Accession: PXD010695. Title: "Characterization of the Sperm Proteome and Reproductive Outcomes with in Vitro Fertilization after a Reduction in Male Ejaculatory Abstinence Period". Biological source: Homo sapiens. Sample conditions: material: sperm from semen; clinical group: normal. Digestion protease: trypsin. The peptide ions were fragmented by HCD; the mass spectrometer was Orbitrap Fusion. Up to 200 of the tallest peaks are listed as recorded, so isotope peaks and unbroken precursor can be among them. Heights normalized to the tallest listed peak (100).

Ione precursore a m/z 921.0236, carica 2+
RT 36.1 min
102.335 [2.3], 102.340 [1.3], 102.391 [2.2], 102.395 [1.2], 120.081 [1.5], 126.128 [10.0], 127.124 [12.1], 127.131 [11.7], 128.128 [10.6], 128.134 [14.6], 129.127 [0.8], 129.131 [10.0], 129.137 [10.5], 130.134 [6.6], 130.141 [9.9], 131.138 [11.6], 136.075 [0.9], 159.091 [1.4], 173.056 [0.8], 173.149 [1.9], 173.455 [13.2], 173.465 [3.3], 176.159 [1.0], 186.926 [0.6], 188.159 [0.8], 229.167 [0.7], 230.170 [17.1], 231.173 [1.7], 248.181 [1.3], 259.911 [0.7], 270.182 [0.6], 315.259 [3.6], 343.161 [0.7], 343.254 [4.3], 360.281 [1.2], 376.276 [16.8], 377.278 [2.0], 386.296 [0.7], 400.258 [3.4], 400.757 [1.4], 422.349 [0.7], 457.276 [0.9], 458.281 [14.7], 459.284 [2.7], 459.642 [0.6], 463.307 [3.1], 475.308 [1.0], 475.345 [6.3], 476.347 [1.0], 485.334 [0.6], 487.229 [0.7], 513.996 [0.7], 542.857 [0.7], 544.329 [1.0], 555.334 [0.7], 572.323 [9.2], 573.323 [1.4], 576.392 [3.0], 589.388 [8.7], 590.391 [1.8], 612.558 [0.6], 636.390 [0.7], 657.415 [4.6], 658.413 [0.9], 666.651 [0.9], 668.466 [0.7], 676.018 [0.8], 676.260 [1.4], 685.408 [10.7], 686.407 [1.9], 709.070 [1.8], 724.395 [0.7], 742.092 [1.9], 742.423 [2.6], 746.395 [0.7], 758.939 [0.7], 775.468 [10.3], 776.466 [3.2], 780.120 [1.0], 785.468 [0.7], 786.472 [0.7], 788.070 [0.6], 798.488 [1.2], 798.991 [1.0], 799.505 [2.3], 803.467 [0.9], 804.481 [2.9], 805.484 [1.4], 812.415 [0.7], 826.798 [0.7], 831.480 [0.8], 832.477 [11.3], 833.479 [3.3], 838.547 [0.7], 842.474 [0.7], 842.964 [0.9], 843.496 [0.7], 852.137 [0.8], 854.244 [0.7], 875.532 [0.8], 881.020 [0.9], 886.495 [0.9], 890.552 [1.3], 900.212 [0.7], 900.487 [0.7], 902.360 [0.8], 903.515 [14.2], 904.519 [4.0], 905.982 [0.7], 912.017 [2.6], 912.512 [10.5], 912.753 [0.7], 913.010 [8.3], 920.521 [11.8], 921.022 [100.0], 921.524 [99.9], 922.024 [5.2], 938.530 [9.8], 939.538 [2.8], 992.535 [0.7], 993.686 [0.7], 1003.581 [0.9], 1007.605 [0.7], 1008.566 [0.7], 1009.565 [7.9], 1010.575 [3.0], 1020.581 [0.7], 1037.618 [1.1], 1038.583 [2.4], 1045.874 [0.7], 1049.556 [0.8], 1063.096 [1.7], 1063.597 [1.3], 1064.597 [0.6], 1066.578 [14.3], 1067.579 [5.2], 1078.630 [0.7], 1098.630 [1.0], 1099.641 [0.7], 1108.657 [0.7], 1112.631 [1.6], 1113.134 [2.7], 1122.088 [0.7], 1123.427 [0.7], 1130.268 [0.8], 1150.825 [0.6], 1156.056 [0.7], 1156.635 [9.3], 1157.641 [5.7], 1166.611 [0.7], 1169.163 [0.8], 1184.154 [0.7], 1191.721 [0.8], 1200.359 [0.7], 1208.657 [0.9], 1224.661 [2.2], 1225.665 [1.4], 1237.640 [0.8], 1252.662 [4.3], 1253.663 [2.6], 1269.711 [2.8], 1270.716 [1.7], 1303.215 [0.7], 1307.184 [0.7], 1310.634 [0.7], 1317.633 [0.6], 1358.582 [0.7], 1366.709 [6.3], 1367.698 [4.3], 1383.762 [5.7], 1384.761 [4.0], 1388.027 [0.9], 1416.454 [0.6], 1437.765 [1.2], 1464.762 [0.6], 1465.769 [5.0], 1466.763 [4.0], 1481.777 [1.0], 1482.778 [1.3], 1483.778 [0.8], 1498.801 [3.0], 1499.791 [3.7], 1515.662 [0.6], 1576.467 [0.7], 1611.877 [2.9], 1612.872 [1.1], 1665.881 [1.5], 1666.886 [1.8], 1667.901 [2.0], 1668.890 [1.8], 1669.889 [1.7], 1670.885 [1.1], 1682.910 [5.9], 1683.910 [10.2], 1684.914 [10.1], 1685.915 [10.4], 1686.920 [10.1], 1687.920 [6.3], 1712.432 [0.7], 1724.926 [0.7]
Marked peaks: 921.02 is p++, 921.52 is p++ isotope, 230.17 is cleaved tag, 376.28 is y1, 458.28 is b2, 128.13 is reporter, 1066.58 is b7, 903.52 is b6, 127.12 is reporter, 127.13 is reporter, 131.14 is reporter, 832.48 is b5, 685.41 is b4, 128.13 is reporter, 129.14 is reporter, 912.51 is p-NH3++, 775.47 is y4, 129.13 is reporter, 126.13 is reporter, 130.14 is reporter, 938.53 is y5, 1156.64 is y7, 572.32 is b3, 589.39 is y3, 913.01 is p-NH3++ isotope, 1009.57 is y6, 130.13 is reporter, 475.35 is y2, 1366.71 is b9, 1157.64 is y7 isotope, 1383.76 is y9, 1067.58 is b7 isotope, 922.02 is p++ 2nd isotope, 1465.77 is b10, 657.42 is a4, 343.25 is b1, 1252.66 is b8, 904.52 is b6 isotope, 1384.76 is y9 isotope, 1466.76 is b10 isotope, 315.26 is a1, 833.48 is b5 isotope, 776.47 is y4 isotope, 1498.80 is y10, 1010.58 is y6 isotope, 804.48 is a5, 1269.71 is y8, 939.54 is y5 isotope, 459.28 is b2 isotope, 1253.66 is b8 isotope, 912.02 is p-H2O++, 1038.58 is a7, 1224.66 is a8, 377.28 is y1 isotope, 686.41 is b4 isotope, 590.39 is y3 isotope, 1270.72 is y8 isotope, 231.17 is cleaved tag isotope, 120.08 is imm. F, 159.09 is imm. W, 1225.67 is a8 isotope, 805.48 is a5 isotope, 573.32 is b3 isotope, 1482.78 is y10-NH3 isotope, 1437.77 is a10, 544.33 is a3, 1481.78 is y10-NH3, 476.35 is y2 isotope, 658.41 is a4 isotope, 886.50 is b6-NH3, 136.08 is imm. Y, 1049.56 is b7-NH3, 129.13 is reporter, 1483.78 is y10-NH3 2nd isotope, 992.54 is y6-NH3, 343.16 is int. DNL
Leading candidate: [TMT6plex]-LDNLFAYWNVK[TMT6plex]
Assignment confidence: firm, 99%
Mods: a TMT 6/10/11-plex tag on the N-terminus and a TMT 6/10/11-plex tag on K11 | Calculated monoisotopic mass: 1840.0289 Da | Precursor error: +2.0 ppm | Matched intensity: 75% | Backbone bonds with an ion: 10 of 10 | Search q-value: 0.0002 | Observed mass: 1840.033 Da